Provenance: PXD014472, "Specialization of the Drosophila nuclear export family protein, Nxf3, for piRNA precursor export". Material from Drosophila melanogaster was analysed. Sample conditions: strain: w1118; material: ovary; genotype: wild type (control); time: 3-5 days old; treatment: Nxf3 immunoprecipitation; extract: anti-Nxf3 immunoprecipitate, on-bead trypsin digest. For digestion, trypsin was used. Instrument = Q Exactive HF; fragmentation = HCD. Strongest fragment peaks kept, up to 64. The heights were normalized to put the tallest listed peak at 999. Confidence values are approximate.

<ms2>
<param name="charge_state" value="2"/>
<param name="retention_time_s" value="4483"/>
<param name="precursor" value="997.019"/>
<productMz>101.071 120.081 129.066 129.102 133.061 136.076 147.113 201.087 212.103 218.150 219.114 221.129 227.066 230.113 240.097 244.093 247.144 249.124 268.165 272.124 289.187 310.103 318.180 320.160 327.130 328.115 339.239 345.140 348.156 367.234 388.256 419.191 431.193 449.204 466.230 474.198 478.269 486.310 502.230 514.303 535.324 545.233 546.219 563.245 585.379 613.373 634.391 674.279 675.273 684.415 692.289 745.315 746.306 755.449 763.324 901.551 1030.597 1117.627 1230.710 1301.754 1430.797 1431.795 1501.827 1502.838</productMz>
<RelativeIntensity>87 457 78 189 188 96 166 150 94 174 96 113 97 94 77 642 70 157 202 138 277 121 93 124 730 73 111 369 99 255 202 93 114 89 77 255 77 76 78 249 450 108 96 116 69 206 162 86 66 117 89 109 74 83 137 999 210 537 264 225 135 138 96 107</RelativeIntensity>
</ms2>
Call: DQTFAEALSEPGLVFVAAK
Confidence: secure, 99%
Elemental formula: C91H141N21O29
Calculated monoisotopic mass: 1992.0204 Da
Share of listed intensity explained: 88%
Source protein: Cathepsin D (cathD, Q7K485)
Position in protein: 159-177
Observed mass: 1992.023 Da
Order not fixed by the main ion series: D1-Q2, P11-L13
Ion assignments: 901.551 [y9]; 327.130 [b3-H2O]; 244.093 [b2]; 1117.627 [y11]; 120.081 [immonium F]; 535.324 [y5]; 345.140 [b3]; 289.187 [y3]; 1230.710 [y12]; 367.234 [int(PGLV)]; 474.198 [b4-H2O]; 514.303 [int(PGLVF)]; 1301.754 [y13]; 1030.597 [y10]; 613.373 [int(PGLVFV)]; 388.256 [y4]; 268.165 [int(PGL)]; 129.102 [y1-H2O]; 218.150 [y2]; 147.113 [y1]; 634.391 [y6]; 249.124 [int(TF)]; 201.087 [int(AE)]; 1431.795 [y14+i]; 272.124 [int(AEA)]; 763.324 [b7]; 1430.797 [y14]; 320.160 [int(TFA)]; 563.245 [b5]; 221.129 [int(TF-CO)]; 745.315 [b7-H2O]; 545.233 [b5-H2O]; 1502.838 [y15+i]; 348.156 [int(FAE)]; 227.066 [b2-NH3]; 219.114 [int(FA)]; 1501.827 [y15]; 546.219 [b5-NH3]; 230.113 [int(QT)]; 212.103 [int(QT-H2O)]; 419.191 [int(FAEA)]; 318.180 [int(FVA)]; 692.289 [b6]; 449.204 [int(TFAE)]; 101.071 [immonium Q]; 674.279 [b6-H2O]; 746.306 [b7-NH3]; 328.115 [b3-NH3]; 247.144 [int(VF)]